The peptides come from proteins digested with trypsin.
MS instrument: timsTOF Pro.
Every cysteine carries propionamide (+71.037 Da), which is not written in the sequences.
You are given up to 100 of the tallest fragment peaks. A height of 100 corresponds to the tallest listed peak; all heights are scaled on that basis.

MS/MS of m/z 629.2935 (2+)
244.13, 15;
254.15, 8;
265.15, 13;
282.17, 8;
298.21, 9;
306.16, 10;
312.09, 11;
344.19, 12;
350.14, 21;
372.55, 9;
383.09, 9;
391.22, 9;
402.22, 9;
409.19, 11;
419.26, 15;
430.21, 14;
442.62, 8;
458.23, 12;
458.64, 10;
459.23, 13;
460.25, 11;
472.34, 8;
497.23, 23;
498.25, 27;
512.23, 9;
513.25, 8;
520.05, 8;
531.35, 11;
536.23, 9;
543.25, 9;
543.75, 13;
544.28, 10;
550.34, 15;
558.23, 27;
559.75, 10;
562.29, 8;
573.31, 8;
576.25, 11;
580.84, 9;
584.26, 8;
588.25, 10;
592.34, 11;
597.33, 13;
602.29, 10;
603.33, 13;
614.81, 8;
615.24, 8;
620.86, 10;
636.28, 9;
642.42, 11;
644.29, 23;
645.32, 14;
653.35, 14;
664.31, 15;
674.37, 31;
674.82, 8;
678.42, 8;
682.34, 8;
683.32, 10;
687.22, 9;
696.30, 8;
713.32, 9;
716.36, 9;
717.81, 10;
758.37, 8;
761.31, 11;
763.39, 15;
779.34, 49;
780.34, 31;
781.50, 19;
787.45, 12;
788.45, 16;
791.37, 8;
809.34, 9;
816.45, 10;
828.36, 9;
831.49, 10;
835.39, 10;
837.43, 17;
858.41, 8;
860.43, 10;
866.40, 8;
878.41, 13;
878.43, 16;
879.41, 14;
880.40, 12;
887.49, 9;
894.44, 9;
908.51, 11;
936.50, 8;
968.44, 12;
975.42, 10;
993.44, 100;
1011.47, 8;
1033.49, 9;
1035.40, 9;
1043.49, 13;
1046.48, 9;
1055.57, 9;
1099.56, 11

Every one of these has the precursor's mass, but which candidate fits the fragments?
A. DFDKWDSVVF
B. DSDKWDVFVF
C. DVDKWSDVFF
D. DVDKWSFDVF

D

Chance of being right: 99%
Annotated peaks: 265.15 -> y2+ +VF; 1043.49 -> y8+; 458.23 -> b4+; 878.41 -> b7+ +WSF; 993.44 -> b8+ +D; 513.25 -> y8-H2O++; 713.32 -> b6-H2O+; 975.42 -> b8-H2O+; 879.41 -> b7+ 13C